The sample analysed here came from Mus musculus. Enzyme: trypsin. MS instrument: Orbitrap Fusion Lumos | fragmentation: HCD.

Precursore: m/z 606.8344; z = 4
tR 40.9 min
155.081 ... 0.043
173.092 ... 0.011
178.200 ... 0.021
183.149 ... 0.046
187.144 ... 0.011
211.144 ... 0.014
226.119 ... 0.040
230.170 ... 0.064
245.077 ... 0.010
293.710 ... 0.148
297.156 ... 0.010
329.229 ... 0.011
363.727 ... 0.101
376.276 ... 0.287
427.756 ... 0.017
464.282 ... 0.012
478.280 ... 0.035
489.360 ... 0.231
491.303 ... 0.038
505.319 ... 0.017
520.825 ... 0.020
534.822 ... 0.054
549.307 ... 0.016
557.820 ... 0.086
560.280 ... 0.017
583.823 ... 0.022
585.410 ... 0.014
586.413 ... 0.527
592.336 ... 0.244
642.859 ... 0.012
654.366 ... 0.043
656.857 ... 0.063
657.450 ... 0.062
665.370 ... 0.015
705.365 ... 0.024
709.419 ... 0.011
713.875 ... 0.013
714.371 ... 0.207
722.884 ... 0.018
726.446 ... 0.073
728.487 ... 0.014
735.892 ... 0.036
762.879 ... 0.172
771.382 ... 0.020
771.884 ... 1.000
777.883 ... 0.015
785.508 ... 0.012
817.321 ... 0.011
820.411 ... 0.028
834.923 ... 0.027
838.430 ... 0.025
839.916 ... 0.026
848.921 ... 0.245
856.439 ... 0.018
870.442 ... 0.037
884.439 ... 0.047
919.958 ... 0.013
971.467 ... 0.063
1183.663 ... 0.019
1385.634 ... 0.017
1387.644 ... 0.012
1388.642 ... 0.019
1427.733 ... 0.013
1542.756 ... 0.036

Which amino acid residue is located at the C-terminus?
Lysine, written K.

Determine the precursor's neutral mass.
Neutral mass = 4 × (m/z − 1.00728) = 2423.308 Da.

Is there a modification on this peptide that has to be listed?
Yes, it carries a TMT 6/10/11-plex tag on K2 and a TMT 6/10/11-plex tag on K18.

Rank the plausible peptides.
- RK[+229.1629]PDQTLDEDDPGAAPLK[+229.1629] (prob. 0.99)

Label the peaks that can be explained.
b11++	771.884
y3	586.413
y1	376.276
b13++	848.921
b8++	592.336
y2	489.360
b10++	714.371
b11-H2O++	762.879
y3++	293.710
b4++	363.727
b4	726.446
cleaved tag	230.170
b9++	656.857
y4	657.450
b7++	534.822
b14++	884.439
internal-PL-CO	183.149
internal-PG	155.081
internal-PGA	226.119
b11	1542.756
b6++	478.280
b12++	820.411
b13-H2O++	839.916
b10-H2O++	705.365
b8-NH3++	583.823
b8	1183.663
b5++	427.756
y5	728.487
internal-PL	211.144
b10	1427.733
b15++	919.958
y6	785.508
b4-NH3	709.419
y4++	329.229
internal-PGAA	297.156
internal-DE	245.077

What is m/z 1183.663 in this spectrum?
The peak at m/z 1183.663 comes from b8, that is, the first 8 residues (RKPDQTLD), charge 1+.